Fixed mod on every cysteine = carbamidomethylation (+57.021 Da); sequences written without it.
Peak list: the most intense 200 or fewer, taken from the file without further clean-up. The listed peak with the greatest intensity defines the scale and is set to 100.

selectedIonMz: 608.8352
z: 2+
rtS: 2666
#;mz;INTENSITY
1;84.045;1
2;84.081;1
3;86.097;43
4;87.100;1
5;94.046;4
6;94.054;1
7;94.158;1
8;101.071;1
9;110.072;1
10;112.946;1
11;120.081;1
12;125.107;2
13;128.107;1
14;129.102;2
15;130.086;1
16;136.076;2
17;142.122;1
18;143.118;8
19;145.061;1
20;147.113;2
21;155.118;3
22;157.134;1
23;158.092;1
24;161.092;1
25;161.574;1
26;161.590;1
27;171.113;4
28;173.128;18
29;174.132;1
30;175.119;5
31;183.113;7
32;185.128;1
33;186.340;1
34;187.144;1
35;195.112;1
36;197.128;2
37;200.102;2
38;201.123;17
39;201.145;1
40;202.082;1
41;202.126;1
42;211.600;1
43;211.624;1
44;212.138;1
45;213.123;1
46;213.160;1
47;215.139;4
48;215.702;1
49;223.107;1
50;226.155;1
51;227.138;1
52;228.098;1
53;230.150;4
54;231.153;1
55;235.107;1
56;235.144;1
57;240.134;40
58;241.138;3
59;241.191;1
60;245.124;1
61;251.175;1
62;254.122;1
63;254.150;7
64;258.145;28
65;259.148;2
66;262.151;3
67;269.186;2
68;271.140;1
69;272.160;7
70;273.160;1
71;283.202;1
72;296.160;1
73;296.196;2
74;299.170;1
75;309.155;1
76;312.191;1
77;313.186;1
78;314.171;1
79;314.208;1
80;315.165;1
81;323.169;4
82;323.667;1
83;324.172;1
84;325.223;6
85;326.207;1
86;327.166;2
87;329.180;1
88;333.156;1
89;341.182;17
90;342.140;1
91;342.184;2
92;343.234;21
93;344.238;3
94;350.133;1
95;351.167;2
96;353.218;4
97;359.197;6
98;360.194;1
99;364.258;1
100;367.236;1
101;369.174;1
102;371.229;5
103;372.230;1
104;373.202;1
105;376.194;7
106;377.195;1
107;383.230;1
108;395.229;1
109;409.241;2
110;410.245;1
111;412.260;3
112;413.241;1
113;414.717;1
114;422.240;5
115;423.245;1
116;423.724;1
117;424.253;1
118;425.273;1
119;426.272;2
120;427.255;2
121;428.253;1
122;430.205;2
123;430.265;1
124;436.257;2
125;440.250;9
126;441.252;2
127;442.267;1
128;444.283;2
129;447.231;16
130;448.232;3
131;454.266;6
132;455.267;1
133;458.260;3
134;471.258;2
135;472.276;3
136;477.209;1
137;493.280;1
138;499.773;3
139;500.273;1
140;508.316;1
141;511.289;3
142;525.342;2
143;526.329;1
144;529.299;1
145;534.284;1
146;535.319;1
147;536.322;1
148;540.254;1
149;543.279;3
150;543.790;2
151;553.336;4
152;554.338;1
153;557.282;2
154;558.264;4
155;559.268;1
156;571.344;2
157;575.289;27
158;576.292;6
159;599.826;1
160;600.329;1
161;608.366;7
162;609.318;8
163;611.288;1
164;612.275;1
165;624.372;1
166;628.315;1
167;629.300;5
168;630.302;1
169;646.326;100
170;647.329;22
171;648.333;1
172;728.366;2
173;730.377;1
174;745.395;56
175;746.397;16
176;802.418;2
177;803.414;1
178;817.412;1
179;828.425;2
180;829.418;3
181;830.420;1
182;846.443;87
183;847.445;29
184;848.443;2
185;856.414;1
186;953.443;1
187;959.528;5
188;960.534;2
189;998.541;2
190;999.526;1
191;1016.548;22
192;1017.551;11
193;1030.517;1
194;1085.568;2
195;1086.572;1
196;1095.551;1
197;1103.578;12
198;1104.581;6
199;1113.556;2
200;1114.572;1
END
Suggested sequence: LSGLTVAQANSR
Conf.: almost certain, 99%
Could also be: nothing close
Modified residues: none | Formula: C50H89N17O18 | Backbone bonds with an ion: 11 of 11 | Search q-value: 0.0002 | Source protein: Putative polysaccharide biosynthesis protein (PBR_2420, D8DUM1) | Species: Segatella baroniae | Measured neutral mass: 1215.656 Da
Assignments: y1 +R = 175.119; y2 +S = 262.151; y3 +N = 376.194; y4 +A = 447.231; y5 +Q = 575.289; y6 +A = 646.326; y7 +V = 745.395; y7^2 = 373.202; y8 +T = 846.443; y8^2 = 423.724; y9 +L = 959.528; y10 +G = 1016.548; y11 +S = 1103.578; b2 +LS = 201.123; b3 +G = 258.145; b4 +L = 371.229; b5 +T = 472.276; b6 +V = 571.344; y1-NH3 = 158.092; y2-NH3 = 245.124; y4-NH3 = 430.205; y5-H2O = 557.282; y5-NH3 = 558.264; y6-H2O = 628.315; y6-NH3 = 629.300; y7-NH3 = 728.366; y8-H2O = 828.425; y8-NH3 = 829.418; y8-H2O^2 = 414.717; y9-H2O^2 = 471.258; y10-H2O = 998.541; y10-NH3 = 999.526; y10-H2O^2 = 499.773; y11-H2O = 1085.568; b2-H2O = 183.113; b3-H2O = 240.134; b4-H2O = 353.218; b5-H2O = 454.266; b6-H2O = 553.336; b7-H2O = 624.372; a2 = 173.128; a3 = 230.150; a4 = 343.234; a5 = 444.283; p-H2O^2 = 599.826; int(GL-CO) = 143.118; int(SG) = 145.061; int(GL) = 171.113; int(LT-CO) = 187.144; int(LT-H2O) = 197.128; int(AQ) = 200.102; int(NS) = 202.082; int(LT) = 215.139; int(GLT-H2O) = 254.150; int(AQA) = 271.140; int(GLT) = 272.160; int(LTV-H2O) = 296.196; int(VAQ) = 299.170; int(LTV) = 314.208; immonium Q-NH3 = 84.045; immonium L/I = 86.097; immonium Q = 101.071; immonium L/I+i = 87.100; a2+i = 174.132; b2+i = 202.126; a3+i = 231.153; b3-H2O+i = 241.138; b3+i = 259.148; a4+i = 344.238; b4+i = 372.230; y3+i = 377.195; y4+i = 448.232; b5-H2O+i = 455.267; y10-H2O^2+i = 500.273; b6-H2O+i = 554.338; y5-NH3+i = 559.268; y5+i = 576.292; p-H2O^2+i = 600.329; y6-NH3+i = 630.302; y6+i = 647.329; y6+2i = 648.333; y7+i = 746.397; y8-NH3+i = 830.420; y8+i = 847.445; y8+2i = 848.443; y9+i = 960.534; y10+i = 1017.551; y11-H2O+i = 1086.572; y11+i = 1104.581
Another precursor seems to contribute: TSGGVSSYAYVK, charge 2, m/z 609.80; its peaks: y1 = 147.113; y3 = 409.241; y6 = 730.377; y7 = 817.412; y10 = 1030.517

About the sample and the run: organism=Segatella baroniae B14. Conditions of this sample: strain: B14; material: cells; medium: M2-B. Enzyme used for proteolysis: trypsin. Instrument: Q Exactive HF; fragmentation: HCD.